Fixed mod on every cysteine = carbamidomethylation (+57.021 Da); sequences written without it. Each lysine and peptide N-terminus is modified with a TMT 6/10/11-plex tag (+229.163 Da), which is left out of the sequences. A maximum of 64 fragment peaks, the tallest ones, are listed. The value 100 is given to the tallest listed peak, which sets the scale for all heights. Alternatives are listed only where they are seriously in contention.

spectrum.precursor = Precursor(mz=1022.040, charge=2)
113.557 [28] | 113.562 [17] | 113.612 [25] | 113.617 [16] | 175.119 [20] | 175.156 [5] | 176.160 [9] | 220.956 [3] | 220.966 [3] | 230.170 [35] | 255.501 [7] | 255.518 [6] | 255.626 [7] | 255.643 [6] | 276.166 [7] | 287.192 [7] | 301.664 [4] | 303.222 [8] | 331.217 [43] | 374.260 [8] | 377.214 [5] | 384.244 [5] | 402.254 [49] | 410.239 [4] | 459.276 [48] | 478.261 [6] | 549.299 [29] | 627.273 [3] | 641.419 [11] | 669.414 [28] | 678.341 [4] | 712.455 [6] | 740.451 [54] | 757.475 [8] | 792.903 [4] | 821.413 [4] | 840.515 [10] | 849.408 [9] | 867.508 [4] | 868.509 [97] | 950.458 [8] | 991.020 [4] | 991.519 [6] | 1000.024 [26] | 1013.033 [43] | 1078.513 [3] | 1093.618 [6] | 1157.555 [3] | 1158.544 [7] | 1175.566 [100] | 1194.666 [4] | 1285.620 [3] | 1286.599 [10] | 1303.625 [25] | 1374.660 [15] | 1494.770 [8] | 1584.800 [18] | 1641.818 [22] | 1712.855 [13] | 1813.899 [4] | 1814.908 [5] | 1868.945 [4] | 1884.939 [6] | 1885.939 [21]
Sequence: TAGPLAQPQTGNEATTTR
Reliability: confident
PTMs: only the fixed ones | Elemental formula: C82[13C]4H144N25[15N]O31 | Matched intensity: 78% | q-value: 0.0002 | Neutral mass: 2042.065 Da
Assigned peaks: [(175.119, "y1+"), (230.170, "whole tag"), (276.166, "y2+"), (303.222, "a1+"), (331.217, "b1+"), (374.260, "a2+"), (377.214, "y3+"), (384.244, "b2-H2O+"), (402.254, "b2+"), (410.239, "int(PLAQ)"), (459.276, "b3+"), (478.261, "y4+"), (549.299, "y5+"), (627.273, "int(PQTGNE)"), (641.419, "a5+"), (669.414, "b5+"), (678.341, "y6+"), (712.455, "a6+"), (740.451, "b6+"), (792.903, "y15++"), (821.413, "y16++"), (840.515, "a7+"), (849.408, "y8+"), (868.509, "b7+"), (950.458, "y9+"), (1013.033, "p-H2O++"), (1078.513, "y10+"), (1093.618, "b9+"), (1157.555, "y11-H2O+"), (1158.544, "y11-NH3+"), (1175.566, "y11+"), (1194.666, "b10+"), (1285.620, "y12-H2O+"), (1286.599, "y12-NH3+"), (1303.625, "y12+"), (1374.660, "y13+"), (1494.770, "b13+"), (1584.800, "y15+"), (1641.818, "y16+"), (1712.855, "y17+"), (1868.945, "b17+")]

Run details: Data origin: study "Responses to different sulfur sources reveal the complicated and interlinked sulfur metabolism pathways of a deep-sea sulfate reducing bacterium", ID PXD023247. Species sampled: Oceanidesulfovibrio marinus. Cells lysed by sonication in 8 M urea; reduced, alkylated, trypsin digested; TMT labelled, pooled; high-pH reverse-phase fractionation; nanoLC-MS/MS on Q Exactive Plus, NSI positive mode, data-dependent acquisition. Conditions of this sample: run type: fraction series; strain: CS1; material: cells. For digestion, trypsin was used. The peptide ions were fragmented by HCD; the mass spectrometer was Q Exactive Plus.